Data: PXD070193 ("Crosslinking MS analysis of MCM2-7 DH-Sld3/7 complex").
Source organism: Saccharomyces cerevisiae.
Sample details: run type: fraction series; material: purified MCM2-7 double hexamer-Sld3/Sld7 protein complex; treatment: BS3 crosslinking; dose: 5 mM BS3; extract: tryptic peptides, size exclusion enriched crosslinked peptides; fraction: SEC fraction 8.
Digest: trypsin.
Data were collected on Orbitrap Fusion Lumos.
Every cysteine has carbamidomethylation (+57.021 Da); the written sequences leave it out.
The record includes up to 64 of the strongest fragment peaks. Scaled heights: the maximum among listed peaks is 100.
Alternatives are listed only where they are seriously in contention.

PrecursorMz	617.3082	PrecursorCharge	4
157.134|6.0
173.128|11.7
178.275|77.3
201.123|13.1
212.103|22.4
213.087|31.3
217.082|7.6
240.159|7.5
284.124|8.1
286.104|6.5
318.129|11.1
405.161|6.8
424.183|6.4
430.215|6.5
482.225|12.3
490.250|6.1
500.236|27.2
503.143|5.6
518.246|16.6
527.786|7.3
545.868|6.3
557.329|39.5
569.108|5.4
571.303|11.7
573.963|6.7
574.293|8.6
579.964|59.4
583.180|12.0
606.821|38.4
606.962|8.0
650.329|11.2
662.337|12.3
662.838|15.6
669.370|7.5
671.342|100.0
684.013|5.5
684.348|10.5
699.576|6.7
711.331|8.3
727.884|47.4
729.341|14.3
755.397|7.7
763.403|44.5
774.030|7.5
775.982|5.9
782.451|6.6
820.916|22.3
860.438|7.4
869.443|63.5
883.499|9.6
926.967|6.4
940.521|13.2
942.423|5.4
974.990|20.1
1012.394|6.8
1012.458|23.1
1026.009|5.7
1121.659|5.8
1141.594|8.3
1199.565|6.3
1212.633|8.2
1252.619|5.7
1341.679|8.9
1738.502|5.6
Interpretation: LSSETPNPDAIEASNGTIQEHKK
Reliability: 99%
Modified residues: none | Precursor mass error: +0.1 ppm | Backbone bonds with an ion: 15 of 22 | Protein: DNA replication regulator SLD3 (SLD3, P53135) | Precursor neutral mass: 2465.204 Da
Assignments: 173.128: a2; 201.123: b2; 212.103: int. PN; 213.087: int. PD; 217.082: int. SE; 284.124: int. PDA; 318.129: int. SET; 405.161: int. SSET; 424.183: int. PNPD; 490.250: a5; 500.236: b5-H2O; 518.246: b5; 527.786: y9 2+; 571.303: y10 2+; 579.964: y16 3+; 606.821: y11 2+; 650.329: y18 3+; 662.337: y12-H2O 2+; 662.838: y12-H2O 2+ isotope; 669.370: y5; 671.342: y12 2+; 684.013: y19 3+; 684.348: y19 3+ isotope; 711.331: b7-H2O; 727.884: y13 2+; 729.341: b7; 763.403: y14 2+; 782.451: y6; 820.916: y15 2+; 860.438: y16-H2O 2+; 869.443: y16 2+; 883.499: y7; 940.521: y8; 974.990: y18 2+; 1012.458: b10; 1141.594: y10; 1212.633: y11; 1341.679: y12